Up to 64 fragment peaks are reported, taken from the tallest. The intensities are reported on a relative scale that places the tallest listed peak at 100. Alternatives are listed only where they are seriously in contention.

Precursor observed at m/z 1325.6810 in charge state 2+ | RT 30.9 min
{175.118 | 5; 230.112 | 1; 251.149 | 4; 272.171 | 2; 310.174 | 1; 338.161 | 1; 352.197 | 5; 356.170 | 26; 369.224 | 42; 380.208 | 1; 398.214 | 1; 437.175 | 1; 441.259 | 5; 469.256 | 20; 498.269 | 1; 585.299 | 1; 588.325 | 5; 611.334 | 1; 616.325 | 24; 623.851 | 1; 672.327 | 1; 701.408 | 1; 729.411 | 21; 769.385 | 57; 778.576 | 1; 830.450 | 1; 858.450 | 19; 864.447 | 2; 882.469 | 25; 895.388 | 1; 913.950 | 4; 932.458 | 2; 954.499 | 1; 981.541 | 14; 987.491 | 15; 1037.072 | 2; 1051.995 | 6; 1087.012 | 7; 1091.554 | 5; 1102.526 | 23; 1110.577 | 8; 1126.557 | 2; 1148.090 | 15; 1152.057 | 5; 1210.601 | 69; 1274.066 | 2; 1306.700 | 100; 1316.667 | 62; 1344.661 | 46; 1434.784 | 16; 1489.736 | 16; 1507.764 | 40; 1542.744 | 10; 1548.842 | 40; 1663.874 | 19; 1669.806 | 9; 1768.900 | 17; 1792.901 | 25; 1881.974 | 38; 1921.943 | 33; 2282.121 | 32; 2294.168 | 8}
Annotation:
- 175.118: y1+ +R
- 272.171: y2+ +P
- 369.224: y3+ +P
- 498.269: y4+ +E
- 585.299: y5+ +S
- 672.327: y6+ +S
- 769.385: y7+ +P
- 882.469: y8+ +L
- 981.541: y9+ +V
- 1110.577: y10+ +E
- 1306.700: y12+ +PV
- 1434.784: y13+ +K
- 1548.842: y14+ +N
- 1663.874: y15+ +D
- 1792.901: y16+ +E
- 1921.943: y17+ +E
- 1091.554: y19++ +FL
- 1148.090: y20++ +L
- 356.170: b3+ +FAH
- 469.256: b4+ +L
- 616.325: b5+ +F
- 729.411: b6+ +L
- 858.450: b7+ +E
- 987.491: b8+ +E
- 1102.526: b9+ +D
- 1344.661: b11+ +NK
- 1669.806: b14+ +PVE
- 1768.900: b15+ +V
- 1881.974: b16+ +L
- 2282.121: b20+
- 352.197: y3-NH3+
- 864.447: y8-H2O+
- 338.161: b3-H2O+
- 441.259: a4+
- 588.325: a5+
- 1316.667: precursor-H2O++
- 251.149: internal HL
ID: FAHLFLEEDNKPVEVLPSSEPPR
Est. probability: 99%
Formula: C121H184N30O37
Theoretical neutral mass: 2649.3439 Da
Share of listed intensity explained: 81%
Cleavages seen: 19 of 22
Order not shown by the fragments: F1-H3, P12-V13

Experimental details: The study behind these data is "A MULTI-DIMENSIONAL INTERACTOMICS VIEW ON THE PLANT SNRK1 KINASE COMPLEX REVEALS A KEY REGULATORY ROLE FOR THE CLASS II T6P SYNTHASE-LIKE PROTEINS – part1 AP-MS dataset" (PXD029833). The sample analysed here came from Arabidopsis thaliana. Proteolysis: trypsin.